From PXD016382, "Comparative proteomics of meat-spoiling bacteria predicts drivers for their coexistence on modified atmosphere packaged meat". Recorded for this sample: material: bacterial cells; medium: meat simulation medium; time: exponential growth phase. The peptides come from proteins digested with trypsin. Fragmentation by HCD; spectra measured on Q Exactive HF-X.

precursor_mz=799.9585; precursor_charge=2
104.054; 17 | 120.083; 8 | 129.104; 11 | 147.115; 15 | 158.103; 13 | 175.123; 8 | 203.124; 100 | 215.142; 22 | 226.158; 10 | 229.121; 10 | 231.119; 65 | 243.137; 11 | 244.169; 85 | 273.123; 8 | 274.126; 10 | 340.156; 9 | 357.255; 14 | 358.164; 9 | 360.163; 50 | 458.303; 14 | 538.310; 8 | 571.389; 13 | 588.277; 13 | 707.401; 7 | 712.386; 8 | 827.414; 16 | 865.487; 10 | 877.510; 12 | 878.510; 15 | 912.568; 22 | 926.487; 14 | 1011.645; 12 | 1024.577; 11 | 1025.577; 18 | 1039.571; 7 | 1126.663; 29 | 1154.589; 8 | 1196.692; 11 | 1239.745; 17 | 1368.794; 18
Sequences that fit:
#1 MVELDVNQVLTIPK, secure, 99%
PTMs: none
Explained intensity: 72%
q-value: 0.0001
Observed mass: 1597.902 Da
Fragment matches: Imm-M = 104.054 | y1-H2O = 129.104 | y1 = 147.115 | a2 = 203.124 | int(LT) = 215.142 | y2-H2O = 226.158 | int(VE) = 229.121 | b2 = 231.119 | y2 = 244.169 | int(ELD-H2O) = 340.156 | y3 = 357.255 | int(ELD) = 358.164 | b3 = 360.163 | y4 = 458.303 | y5 = 571.389 | b5 = 588.277 | y8 = 912.568 | y10 = 1126.663 | y11 = 1239.745 | y12 = 1368.794
Probable co-eluting peptide: ELTTDLVDQYFVR, charge 2, m/z 799.92; its peaks: y1 = 175.123 | b2 = 243.137 | y5 = 712.386 | y6 = 827.414 | y7 = 926.487 | y8 = 1039.571